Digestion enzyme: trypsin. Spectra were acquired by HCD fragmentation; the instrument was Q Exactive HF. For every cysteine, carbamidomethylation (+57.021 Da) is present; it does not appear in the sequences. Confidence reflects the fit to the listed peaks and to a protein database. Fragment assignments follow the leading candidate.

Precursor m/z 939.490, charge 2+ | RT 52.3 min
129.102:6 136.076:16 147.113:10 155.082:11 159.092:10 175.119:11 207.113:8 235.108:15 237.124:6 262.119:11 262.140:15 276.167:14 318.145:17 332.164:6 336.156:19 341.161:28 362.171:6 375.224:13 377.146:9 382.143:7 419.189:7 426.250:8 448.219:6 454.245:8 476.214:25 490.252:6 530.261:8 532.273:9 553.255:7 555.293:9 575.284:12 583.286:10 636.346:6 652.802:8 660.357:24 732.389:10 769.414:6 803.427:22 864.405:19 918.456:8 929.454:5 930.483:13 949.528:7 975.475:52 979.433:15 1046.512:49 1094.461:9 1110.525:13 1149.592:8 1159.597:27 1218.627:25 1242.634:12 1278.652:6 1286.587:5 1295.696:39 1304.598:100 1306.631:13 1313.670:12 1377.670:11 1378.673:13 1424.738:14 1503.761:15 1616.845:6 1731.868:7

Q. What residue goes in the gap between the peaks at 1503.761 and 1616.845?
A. Difference 113.084, in line with leucine or isoleucine (L/I) (residue mass 113.084).

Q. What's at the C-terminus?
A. Lysine, i.e. K.

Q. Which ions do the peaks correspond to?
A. 129.102 y1-H2O+ | 147.113 y1+ | 155.082 b2+ | 159.092 imm. W | 262.140 y2+ | 341.161 b3+ | 375.224 y3+ | 426.250 a4+ | 454.245 b4+ | 490.252 y4+ | 555.293 a5+ | 583.286 b5+ | 636.346 int. PLRGPN(+0.98) | 660.357 y6+ | 769.414 y14++ | 929.454 y9+ | 930.483 prec-H2O++ | 949.528 b8+ | 1218.627 b11+ | 1295.696 y12+ | 1424.738 y13+ | 1503.761 b14+ | 1616.845 b15+ | 1731.868 b16+

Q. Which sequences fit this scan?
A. GPWLEPLRGPN(+0.98)GLDLDK 0.98

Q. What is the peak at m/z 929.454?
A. m/z 929.454 corresponds to y9+, i.e. the last 9 residues (GPNGLDLDK), charge 1+.